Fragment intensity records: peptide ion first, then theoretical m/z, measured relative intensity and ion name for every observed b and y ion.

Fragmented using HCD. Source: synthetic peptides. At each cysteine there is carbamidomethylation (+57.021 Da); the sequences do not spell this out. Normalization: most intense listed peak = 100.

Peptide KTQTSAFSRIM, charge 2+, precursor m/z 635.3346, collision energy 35
1141.567 100.0 <y10>
912.461 97.1 <y8>
1040.519 84.4 <y9>
811.413 74.6 <y7>
724.381 40.0 <y6>
653.344 35.4 <y5>
506.276 23.2 <y4>
504.267 19.6 <b9 2+>
230.150 17.2 <b2>
419.243 7.6 <y3>
617.325 6.5 <b6>
358.208 6.3 <b3>
263.142 5.5 <y2>
560.809 5.2 <b10 2+>
150.058 4.6 <y1>
764.394 3.5 <b7>
459.256 3.3 <b4>
851.426 2.6 <b8>
546.288 1.9 <b5>

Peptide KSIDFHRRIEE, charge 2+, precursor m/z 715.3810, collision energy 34
493.762 100.0 <y7 2+>
641.854 34.8 <b10 2+>
520.791 14.5 <b8 2+>
444.245 13.0 <b4>
148.060 11.2 <y1>
546.288 11.2 <y4>
420.228 7.2 <y6 2+>
551.275 6.7 <y8 2+>
607.817 5.1 <y9 2+>
216.134 4.7 <b2>
986.517 4.5 <y7>
329.218 3.5 <b3>
728.373 3.1 <b6>
577.333 2.7 <b9 2+>
839.448 2.5 <y6>
277.103 2.2 <y2>
1101.544 1.8 <y8>

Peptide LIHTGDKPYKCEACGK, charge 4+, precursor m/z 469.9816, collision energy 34
556.747 100.0 <y9 2+>
550.917 99.5 <y14 3+>
724.275 90.0 <y6>
757.342 80.9 <y13 2+>
364.165 52.1 <y3>
371.500 44.6 <y9 3+>
852.370 43.8 <y7>
435.202 42.6 <y4>
204.134 38.3 <y2>
620.794 38.0 <y10 2+>
1112.486 36.0 <y9>
706.818 29.9 <y12 2+>
508.220 28.6 <y8 2+>
364.234 26.9 <b3>
564.245 26.8 <y5>
426.689 25.4 <y7 2+>
147.113 24.7 <y1>
1015.434 21.9 <y8>
637.330 14.5 <b6>
505.231 11.2 <y13 3+>
227.175 10.9 <b2>
588.612 7.9 <y15 3+>
678.308 7.7 <y11 2+>
362.641 7.1 <y6 2+>
465.282 3.2 <b4>
657.337 3.1 <b11 2+>

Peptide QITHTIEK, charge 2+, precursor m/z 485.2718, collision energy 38
728.394 100.0 <y6>
147.113 67.7 <y1>
276.155 18.7 <y2>
242.150 17.5 <b2>
412.219 16.5 <b7 2+>
841.478 11.2 <y7>

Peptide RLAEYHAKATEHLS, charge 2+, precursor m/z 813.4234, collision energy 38
704.360 100.0 <b12 2+>
110.071 78.1 <Imm-H>
356.193 43.8 <y3>
770.394 42.9 <b6>
760.902 38.3 <b13 2+>
841.432 31.8 <b7>
470.272 29.1 <b4>
1270.654 26.8 <b11>
969.526 24.3 <b8>
633.336 19.7 <b5>
635.831 10.9 <b11 2+>

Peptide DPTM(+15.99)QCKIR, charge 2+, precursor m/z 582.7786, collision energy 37
704.387 100.0 <y5>
525.265 98.8 <y8 2+>
576.329 65.1 <y4>
175.119 60.8 <y1>
851.423 38.9 <y6>
952.470 38.7 <y7>
476.739 37.7 <y7 2+>
213.087 34.2 <b2>
288.203 33.3 <y2>
314.135 28.2 <b3>
416.298 24.5 <y3>
426.215 23.1 <y6 2+>
461.170 4.9 <b4>
352.697 4.4 <y5 2+>
589.229 3.4 <b5>
877.354 1.7 <b7>
1049.523 1.5 <y8>
990.438 1.4 <b8>
749.259 1.3 <b6>

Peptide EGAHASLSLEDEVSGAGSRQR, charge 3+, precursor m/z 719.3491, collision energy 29
881.440 100.0 <y17 2+>
845.921 95.1 <y16 2+>
745.863 30.6 <y14 2+>
523.771 29.3 <y10 2+>
802.405 20.8 <y15 2+>
395.167 16.5 <b4>
466.204 15.4 <b5>
581.284 10.4 <y11 2+>
702.347 9.3 <y13 2+>
459.249 8.6 <y9 2+>
175.119 7.8 <y1>
949.969 6.9 <y18 2+>
553.237 4.8 <b6>
187.071 4.6 <b2>
645.805 4.6 <y12 2+>
1239.549 3.0 <b12>
666.321 2.8 <b7>
818.423 2.1 <y8>
409.715 2.1 <y8 2+>

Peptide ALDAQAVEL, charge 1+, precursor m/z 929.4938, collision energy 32
300.155 100.0 <b3>
570.288 92.7 <b6>
371.193 63.9 <b4>
499.251 50.1 <b5>
185.128 23.5 <b2>
669.357 18.4 <b7>
798.399 4.5 <b8>
261.145 3.8 <y2>
559.309 3.0 <y5>
360.213 2.9 <y3>
431.250 1.8 <y4>

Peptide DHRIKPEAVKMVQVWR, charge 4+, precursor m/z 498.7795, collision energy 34
460.267 100.0 <y3>
588.325 99.3 <y4>
175.119 69.5 <y1>
448.248 49.1 <y11 3+>
325.690 48.5 <b5 2+>
361.198 45.7 <y2>
671.869 37.5 <y11 2+>
523.791 36.4 <b9 2+>
687.394 34.5 <y5>
650.373 27.1 <b5>
587.838 25.4 <b10 2+>
474.257 23.6 <b8 2+>
253.093 20.4 <b2>
623.342 19.2 <y10 2+>
818.434 17.5 <y6>
473.768 15.3 <y7 2+>
409.194 15.1 <b3>
522.278 14.8 <b4>
558.821 14.1 <y9 2+>
653.358 13.7 <b11 2+>
523.302 12.4 <y8 2+>
468.931 9.8 <b12 3+>
438.738 9.1 <b7 2+>
435.908 8.5 <b11 3+>
946.529 7.2 <y7>
374.217 6.9 <b6 2+>
294.666 4.2 <y4 2+>
490.947 3.9 <y12 3+>
205.101 3.4 <b3 2+>
409.721 3.3 <y6 2+>
1046.574 3.0 <b9>
392.228 2.8 <b10 3+>
230.637 2.7 <y3 2+>